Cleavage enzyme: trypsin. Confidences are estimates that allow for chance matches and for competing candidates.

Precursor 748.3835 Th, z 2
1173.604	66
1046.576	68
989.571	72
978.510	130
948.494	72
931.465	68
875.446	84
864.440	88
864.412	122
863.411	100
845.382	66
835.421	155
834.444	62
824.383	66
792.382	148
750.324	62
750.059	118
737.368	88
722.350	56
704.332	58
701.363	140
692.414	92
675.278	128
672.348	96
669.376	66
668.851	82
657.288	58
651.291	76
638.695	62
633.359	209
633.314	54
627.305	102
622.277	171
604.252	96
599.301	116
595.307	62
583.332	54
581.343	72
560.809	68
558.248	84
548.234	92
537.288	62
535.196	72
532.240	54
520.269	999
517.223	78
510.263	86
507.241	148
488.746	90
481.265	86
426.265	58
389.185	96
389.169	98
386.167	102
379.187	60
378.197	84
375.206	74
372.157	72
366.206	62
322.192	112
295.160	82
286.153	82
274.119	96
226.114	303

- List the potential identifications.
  {"IYTEDVAALPQYI": "confident, 99%"}

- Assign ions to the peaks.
  295.160 → y2
378.197 → b3
507.241 → b4
520.269 → y4
604.252 → b5-H2O
622.277 → b5
633.359 → y5
792.382 → b7
845.382 → b8-H2O
863.411 → b8

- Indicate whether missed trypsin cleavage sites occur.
  It has none.

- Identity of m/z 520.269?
  m/z 520.269 is assigned as y4, that is, the last 4 residues (PQYI), charge 1+.

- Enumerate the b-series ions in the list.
  b3, b4, b5, b7 and b8.

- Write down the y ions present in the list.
  y2, y4 and y5.